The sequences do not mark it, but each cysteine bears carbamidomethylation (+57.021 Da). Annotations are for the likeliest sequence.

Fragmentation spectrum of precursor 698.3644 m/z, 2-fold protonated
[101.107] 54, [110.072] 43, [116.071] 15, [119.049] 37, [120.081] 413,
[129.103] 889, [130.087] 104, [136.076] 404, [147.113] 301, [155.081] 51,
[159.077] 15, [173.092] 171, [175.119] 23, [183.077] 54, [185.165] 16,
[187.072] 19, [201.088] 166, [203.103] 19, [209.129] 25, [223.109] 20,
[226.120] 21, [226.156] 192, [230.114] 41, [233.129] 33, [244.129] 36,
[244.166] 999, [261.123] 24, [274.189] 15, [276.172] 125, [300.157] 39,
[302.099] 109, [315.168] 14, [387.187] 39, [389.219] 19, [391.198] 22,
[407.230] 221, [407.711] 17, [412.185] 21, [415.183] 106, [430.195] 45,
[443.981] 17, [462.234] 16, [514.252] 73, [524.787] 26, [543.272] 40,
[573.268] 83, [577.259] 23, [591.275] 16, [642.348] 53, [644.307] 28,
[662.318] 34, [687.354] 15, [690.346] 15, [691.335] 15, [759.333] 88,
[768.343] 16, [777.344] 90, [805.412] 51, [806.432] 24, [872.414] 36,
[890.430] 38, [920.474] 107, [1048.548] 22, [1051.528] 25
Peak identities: y2+ at 244.166; y1-H2O+ at 129.103; immonium F at 120.081; immonium Y at 136.076; y1+ at 147.113; y3+ at 407.230; y2-H2O+ at 226.156; a2+ at 173.092; b2+ at 201.088; int(FK) at 276.172; int(DAD) at 302.099; y8+ at 920.474; int(DADI) at 415.183; y1-NH3+ at 130.087; b7+ at 777.344; b7-H2O+ at 759.333; b5-H2O+ at 573.268; b2-H2O+ at 183.077; immonium K at 101.107; int(KDAD) at 430.195; int(ADI) at 300.157; b8+ at 890.430; int(KD) at 244.129; b8-H2O+ at 872.414; b6+ at 662.318; int(YP-CO) at 233.129; b6-H2O+ at 644.307; y9++ at 524.787; int(YP) at 261.123; int(FKD) at 391.198; int(DA) at 187.072; y3-H2O+ at 389.219; b5+ at 591.275; int(AFKD) at 462.234; int(DA-CO) at 159.077; int(KDA) at 315.168
Candidate: EAFKDADIVYPK
Match confidence: 99%
PTMs: none
Formula: C65H98N14O20
Cleavages seen: 10 of 11
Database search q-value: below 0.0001

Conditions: Conditions of this sample: material: cell pellet. The proteins had been digested by trypsin. Measured on Q Exactive.